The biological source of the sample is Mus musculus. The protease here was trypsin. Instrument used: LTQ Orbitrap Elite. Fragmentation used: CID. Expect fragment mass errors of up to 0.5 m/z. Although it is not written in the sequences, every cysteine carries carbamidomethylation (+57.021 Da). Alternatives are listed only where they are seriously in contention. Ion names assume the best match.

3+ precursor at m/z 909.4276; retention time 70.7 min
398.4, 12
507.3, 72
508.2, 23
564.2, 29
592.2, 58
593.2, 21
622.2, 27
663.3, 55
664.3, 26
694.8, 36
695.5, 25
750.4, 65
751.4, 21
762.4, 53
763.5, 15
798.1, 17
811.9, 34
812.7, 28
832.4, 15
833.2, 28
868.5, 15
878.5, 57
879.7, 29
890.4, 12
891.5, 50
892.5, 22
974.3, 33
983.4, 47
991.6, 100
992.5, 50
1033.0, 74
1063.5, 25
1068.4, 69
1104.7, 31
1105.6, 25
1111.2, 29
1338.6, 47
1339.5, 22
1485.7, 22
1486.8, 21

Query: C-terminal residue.
That is arginine (R).

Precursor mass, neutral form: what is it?
Take the m/z, subtract 1.00728, multiply what remains by 3, and you get 2725.261 Da.

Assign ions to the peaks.
ion	m/z
y4	507.3
y5	622.2
y6	750.4
y7	878.5
y8	991.6
y9	1104.7
y11^2	694.8
y13^2	832.4
y14^2	890.4
y16^2	983.4
y18^2	1068.4
b5	592.2
b6	663.3
b7	762.4
b8	891.5
b10	1063.5
b12	1338.6
b13	1485.7
b14^2	811.9
b15^2	868.5
a5	564.2
y4 isotope	508.2
b5 isotope	593.2
b6 isotope	664.3
y6 isotope	751.4
b7 isotope	763.5
b8 isotope	892.5
y8 isotope	992.5
y9 isotope	1105.6
b12 isotope	1339.5
b13 isotope	1486.8

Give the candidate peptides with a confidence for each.
[Gln->pyro-Glu]-QLTEHAVEGDCDFHILKQDGQFR (99%)

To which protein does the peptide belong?
Alpha-2-HS-glycoprotein (Ahsg, P29699), residues 104 to 126.

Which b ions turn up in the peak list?
b5, b6, b7, b8, b10, b12, b13, b14 and b15.

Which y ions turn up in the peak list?
y4, y5, y6, y7, y8, y9, y11, y13, y14, y16 and y18.